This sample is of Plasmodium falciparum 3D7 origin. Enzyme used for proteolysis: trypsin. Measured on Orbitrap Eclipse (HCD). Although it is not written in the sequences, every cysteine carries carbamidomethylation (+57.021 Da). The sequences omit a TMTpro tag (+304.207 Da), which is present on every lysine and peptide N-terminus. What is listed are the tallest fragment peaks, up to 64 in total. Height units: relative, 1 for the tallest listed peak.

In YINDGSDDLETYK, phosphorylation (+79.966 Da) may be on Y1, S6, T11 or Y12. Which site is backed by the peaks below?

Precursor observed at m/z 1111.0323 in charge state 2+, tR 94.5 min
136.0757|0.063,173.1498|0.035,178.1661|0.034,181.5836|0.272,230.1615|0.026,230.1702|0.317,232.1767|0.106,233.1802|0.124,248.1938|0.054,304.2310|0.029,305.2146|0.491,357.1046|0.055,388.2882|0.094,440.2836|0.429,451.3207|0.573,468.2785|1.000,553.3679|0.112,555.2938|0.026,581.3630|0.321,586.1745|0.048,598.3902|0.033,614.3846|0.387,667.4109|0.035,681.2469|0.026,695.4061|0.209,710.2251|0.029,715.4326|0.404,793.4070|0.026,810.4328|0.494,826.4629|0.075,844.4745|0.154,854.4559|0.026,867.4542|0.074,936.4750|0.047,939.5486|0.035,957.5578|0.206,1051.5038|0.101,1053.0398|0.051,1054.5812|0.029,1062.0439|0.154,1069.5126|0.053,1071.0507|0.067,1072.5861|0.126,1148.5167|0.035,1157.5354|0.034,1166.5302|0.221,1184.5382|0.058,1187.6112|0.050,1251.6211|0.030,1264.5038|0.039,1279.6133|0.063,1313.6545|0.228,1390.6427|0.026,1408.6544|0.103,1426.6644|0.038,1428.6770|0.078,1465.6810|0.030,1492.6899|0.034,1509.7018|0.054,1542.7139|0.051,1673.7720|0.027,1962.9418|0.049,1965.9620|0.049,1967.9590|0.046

site: S6 | peptide: YINDGS[Phospho]DDLETYK. When tested against b1 at 468.2785, b2 at 581.3630 and b4 at 810.4328, the placement at S6 holds and the placement at Y1 does not. ion(s): y3 at 715.4326, y4 at 844.4745 and y5 at 957.5578 | fits: S6 | does not fit: T11. S6 fits y2 at 614.3846, y3 at 715.4326 and y5 at 957.5578; the alternative, Y12, fails to.

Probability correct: 0.99
Assignments:
ion	m/z
b1	468.2785
y1	451.3207
b4	810.4328
cleaved tag	305.2146
a1	440.2836
y3	715.4326
y2	614.3846
b2	581.3630
y9-H3PO4	1313.6545
b8-H3PO4	1166.5302
b3	695.4061
y5	957.5578
y4	844.4745
p-H3PO4++	1062.0439
y6	1072.5861
a2	553.3679
b10-H3PO4	1408.6544
b7-H3PO4	1051.5038
y10-H3PO4	1428.6770
y4-H2O	826.4629
b5	867.4542
b9-H3PO4	1279.6133
imm(Y)	136.0757
b11-H3PO4	1509.7018
y11-H3PO4	1542.7139
y7	1187.6112
b6-H3PO4	936.4750
b8	1264.5038
y5-H2O	939.5486
a3	667.4109
y6-H2O	1054.5812
b4-NH3	793.4070